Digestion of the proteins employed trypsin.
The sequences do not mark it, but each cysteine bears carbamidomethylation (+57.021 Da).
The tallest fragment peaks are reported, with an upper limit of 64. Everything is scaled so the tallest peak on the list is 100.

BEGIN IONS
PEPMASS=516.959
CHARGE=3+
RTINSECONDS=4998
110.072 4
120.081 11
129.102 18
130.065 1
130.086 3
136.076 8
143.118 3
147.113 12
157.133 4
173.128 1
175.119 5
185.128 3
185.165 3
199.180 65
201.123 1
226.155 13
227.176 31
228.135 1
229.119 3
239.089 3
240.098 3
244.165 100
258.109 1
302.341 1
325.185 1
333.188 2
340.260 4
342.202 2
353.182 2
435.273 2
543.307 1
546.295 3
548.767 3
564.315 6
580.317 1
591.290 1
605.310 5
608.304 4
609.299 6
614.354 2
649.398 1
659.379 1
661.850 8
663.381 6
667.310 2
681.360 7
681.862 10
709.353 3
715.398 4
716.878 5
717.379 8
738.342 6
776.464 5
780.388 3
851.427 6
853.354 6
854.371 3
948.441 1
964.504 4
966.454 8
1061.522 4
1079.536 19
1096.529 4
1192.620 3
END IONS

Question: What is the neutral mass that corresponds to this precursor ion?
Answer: 1547.855 Da, obtained as 3 × (m/z − 1.00728).

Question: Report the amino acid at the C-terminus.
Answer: K, lysine.

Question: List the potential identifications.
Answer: LLLLDEHTAALDPK (confident)

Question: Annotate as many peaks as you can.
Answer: [(244.165, "y2"), (199.180, "a2"), (227.176, "b2"), (129.102, "y1-H2O"), (226.155, "y2-H2O"), (147.113, "y1"), (661.850, "y12^2"), (605.310, "y11^2"), (157.133, "AL-CO internal"), (110.072, "imm H"), (1096.529, "y10"), (715.398, "y7"), (340.260, "b3"), (548.767, "y10^2"), (185.128, "AL internal"), (130.086, "y1-NH3"), (229.119, "LD internal"), (342.202, "LLD internal"), (614.354, "y6"), (201.123, "LD-CO internal")]

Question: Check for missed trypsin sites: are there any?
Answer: No missed sites.

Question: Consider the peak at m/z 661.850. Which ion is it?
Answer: The ion at m/z 661.850 is y12^2, corresponding to the last 12 residues (LLDEHTAALDPK), charge 2+.

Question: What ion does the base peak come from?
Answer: m/z: 244.165 | Ion: y2 | Description: the last 2 residues (PK), charge 1+